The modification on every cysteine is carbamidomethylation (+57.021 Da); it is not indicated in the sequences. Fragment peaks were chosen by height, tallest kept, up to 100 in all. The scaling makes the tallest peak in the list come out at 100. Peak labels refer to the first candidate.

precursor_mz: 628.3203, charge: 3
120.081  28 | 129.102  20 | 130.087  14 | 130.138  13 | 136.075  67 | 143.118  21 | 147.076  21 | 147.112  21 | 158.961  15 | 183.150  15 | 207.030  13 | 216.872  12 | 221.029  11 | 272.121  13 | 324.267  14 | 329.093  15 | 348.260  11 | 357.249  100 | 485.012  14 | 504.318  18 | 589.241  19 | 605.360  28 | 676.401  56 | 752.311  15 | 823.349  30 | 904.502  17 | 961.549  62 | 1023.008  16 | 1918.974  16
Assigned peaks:
147.112: y1 +K
357.249: y3 +PL
504.318: y4 +F
605.360: y5 +T
676.401: y6 +A
904.502: y8 +DI
961.549: y9 +G
589.241: b6
752.311: b7 +Y
823.349: b8 +A
129.102: y1-H2O
130.087: y1-NH3
147.076: a2
272.121: internal-VGD
120.081: immonium F
136.075: immonium Y
Putative IDs:
* SSAEDVYAVGDIATFPLK (confident, 99%)
PTMs: none | Share of listed intensity explained: 74% | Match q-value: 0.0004 | Protein: monodehydroascorbate reductase (NADH) (Mdhar3, Q2I826) | Position in protein: 287-304

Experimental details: Species: Physcomitrium patens. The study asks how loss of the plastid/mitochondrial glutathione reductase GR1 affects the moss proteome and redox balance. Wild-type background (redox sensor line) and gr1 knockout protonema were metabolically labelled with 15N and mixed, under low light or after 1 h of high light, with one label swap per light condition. Protease used: trypsin. Acquisition details: instrument Q Exactive, fragmentation HCD.